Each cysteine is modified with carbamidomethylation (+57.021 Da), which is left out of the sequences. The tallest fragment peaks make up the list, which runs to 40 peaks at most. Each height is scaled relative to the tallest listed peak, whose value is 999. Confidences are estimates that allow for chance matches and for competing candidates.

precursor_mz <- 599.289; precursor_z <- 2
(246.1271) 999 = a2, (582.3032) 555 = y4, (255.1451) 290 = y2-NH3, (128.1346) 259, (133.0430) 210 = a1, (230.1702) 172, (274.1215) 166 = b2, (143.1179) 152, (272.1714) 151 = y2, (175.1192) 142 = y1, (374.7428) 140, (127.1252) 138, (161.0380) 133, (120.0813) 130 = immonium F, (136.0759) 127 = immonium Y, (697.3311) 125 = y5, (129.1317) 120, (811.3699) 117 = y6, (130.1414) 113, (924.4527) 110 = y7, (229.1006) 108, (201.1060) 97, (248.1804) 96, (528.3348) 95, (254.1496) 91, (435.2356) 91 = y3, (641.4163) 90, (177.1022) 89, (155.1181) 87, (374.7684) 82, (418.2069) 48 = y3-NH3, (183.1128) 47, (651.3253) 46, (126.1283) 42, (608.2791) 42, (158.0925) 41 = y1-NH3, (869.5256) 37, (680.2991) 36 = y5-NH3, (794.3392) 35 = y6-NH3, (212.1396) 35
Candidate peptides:
1. CLLNN[+0.9840]FYPR (confidence 99%)
PTMs: deamidation on N5 | Calculated mass: 1196.5648 Da | Bonds covered: 7 of 8 | Neutral mass: 1196.563 Da

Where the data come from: In terms of species, the sample is from Homo sapiens. Sample details: material: induced sputum supernatant. Precursor fragmentation: HCD.